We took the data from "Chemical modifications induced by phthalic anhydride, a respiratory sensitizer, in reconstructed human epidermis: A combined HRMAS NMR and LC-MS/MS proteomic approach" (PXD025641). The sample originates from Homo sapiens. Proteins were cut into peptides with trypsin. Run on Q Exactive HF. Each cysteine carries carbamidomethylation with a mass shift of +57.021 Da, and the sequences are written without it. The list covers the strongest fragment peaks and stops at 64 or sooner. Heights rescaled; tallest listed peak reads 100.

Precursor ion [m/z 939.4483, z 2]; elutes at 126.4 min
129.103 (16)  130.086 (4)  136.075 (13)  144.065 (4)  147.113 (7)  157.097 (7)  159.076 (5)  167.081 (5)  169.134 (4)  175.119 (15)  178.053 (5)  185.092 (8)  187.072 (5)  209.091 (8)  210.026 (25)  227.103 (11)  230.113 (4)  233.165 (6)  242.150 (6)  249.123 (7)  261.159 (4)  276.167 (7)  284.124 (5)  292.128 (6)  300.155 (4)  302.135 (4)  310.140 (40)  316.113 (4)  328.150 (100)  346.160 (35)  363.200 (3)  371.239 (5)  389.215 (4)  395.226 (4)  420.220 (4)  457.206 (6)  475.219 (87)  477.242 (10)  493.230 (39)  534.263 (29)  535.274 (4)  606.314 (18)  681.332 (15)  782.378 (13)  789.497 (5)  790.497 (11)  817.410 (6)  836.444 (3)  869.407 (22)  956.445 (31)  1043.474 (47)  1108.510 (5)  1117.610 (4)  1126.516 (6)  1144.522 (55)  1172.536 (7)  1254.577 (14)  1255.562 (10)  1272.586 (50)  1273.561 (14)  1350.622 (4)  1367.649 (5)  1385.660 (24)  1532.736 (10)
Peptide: [Acetyl]-TTTFLQTSSSTFGGGSTR (99%)
Modifications: acetylation on the N-terminus | Precursor error: +0.9 ppm | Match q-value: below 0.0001 | Organism: Homo sapiens | Measured neutral mass: 1876.882 Da | Order not shown by the fragments: none
Interpreted peaks: 144.065 b1, 175.119 y1, 227.103 b2-H2O, 230.113 int(QT), 233.165 int(FL-CO), 242.150 int(LQ), 249.123 int(TF), 261.159 int(FL), 276.167 y2, 328.150 b3-H2O, 346.160 b3, 363.200 y3, 420.220 y4, 475.219 b4-H2O, 477.242 y5, 493.230 b4, 534.263 y6, 606.314 b5, 681.332 y7, 782.378 y8, 869.407 y9, 956.445 y10, 1043.474 y11, 1126.516 y12-H2O, 1144.522 y12, 1254.577 y13-H2O, 1255.562 y13-NH3, 1272.586 y13, 1367.649 y14-H2O, 1385.660 y14, 1532.736 y15